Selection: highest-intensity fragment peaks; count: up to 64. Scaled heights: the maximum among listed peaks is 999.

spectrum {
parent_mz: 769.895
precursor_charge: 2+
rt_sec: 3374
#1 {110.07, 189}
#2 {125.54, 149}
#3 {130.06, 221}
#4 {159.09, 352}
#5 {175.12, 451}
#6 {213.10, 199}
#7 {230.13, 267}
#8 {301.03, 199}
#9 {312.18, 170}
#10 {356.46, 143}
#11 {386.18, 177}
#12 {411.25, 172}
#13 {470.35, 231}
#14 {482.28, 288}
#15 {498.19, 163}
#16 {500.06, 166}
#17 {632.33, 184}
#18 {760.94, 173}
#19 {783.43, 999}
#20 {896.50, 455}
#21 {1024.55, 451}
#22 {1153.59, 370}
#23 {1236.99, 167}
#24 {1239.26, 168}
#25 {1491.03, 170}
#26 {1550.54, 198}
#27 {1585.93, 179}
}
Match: WAQEQLGMIAVHR (0.99)
Mods: none
Elemental formula: C68H107N21O18S
Theoretical neutral mass: 1537.7824 Da
From protein: DUF3386 family protein (NITMOv2_2388, A0A0K2GCX5)
Neutral mass: 1537.775 Da
Stretches of unproven order: W1-Q3, G7-I9
What each peak is: 110.07 Imm-H, 159.09 Imm-W, 175.12 y1, 230.13 a2, 312.18 y2, 386.18 b3, 411.25 y3, 482.28 y4, 498.19 b4-NH3, 632.33 y11-H2O^2, 783.43 y7, 896.50 y8, 1024.55 y9, 1153.59 y10

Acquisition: Organism of origin: Nitrospira moscoviensis. Conditions of this sample: run type: fraction series; strain: M-1; genome: NZ_CP011801.1; material: cells; medium: NOB mineral salts medium with nitrite; setting: membrane bioreactor, steady state; extract: soluble protein fraction, high pH reversed-phase fractionated; fraction: high pH fraction 7. Digestion: trypsin. Tandem mass spectra were obtained on Q Exactive.